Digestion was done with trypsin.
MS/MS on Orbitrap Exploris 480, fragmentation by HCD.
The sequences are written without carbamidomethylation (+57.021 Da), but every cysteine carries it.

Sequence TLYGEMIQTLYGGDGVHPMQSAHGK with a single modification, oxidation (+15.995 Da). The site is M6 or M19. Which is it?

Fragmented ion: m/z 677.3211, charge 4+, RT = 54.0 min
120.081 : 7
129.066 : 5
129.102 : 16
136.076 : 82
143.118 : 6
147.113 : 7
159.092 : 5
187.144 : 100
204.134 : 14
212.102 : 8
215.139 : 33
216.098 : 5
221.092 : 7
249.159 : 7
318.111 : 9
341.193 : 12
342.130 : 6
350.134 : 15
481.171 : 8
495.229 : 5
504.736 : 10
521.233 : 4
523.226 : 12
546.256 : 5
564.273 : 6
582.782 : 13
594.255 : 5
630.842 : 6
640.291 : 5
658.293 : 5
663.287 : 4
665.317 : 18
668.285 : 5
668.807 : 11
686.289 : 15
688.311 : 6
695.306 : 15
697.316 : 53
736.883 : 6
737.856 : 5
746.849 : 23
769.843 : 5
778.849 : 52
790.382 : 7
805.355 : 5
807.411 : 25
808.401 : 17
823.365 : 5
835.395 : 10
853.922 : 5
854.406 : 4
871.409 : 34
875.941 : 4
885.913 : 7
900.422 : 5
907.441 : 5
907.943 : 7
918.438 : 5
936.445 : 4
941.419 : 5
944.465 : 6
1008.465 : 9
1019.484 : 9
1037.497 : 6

y14 2+ at 697.316, y15 2+ at 778.849 and y8 at 871.409: consistent with M19, not with M6. Modification site M19, peptide TLYGEMIQTLYGGDGVHPM[+15.9949]QSAHGK.

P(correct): 99%
Peak labels: 129.102 is y1-H2O, 136.076 is immonium Y, 147.113 is y1, 187.144 is a2, 204.134 is y2, 215.139 is b2, 216.098 is internal QS, 221.092 is internal YG, 318.111 is internal GEM, 341.193 is y3, 350.134 is internal YGE, 504.736 is y9 2+, 546.256 is b5-H2O, 582.782 is y11 2+, 640.291 is y12 2+, 665.317 is y14-CH4SO 2+, 668.285 is internal PM[+15.9949]QSAH, 668.807 is y13 2+, 688.311 is y14-H2O 2+, 695.306 is b6, 697.316 is y14 2+, 746.849 is y15-CH4SO 2+, 769.843 is y15-H2O 2+, 778.849 is y15 2+, 790.382 is b7-H2O, 807.411 is y8-CH4SO, 835.395 is y16 2+, 871.409 is y8, 885.913 is y17 2+, 918.438 is b17 2+, 936.445 is b8, 944.465 is y9-CH4SO, 1008.465 is y9, 1019.484 is b9-H2O, 1037.497 is b9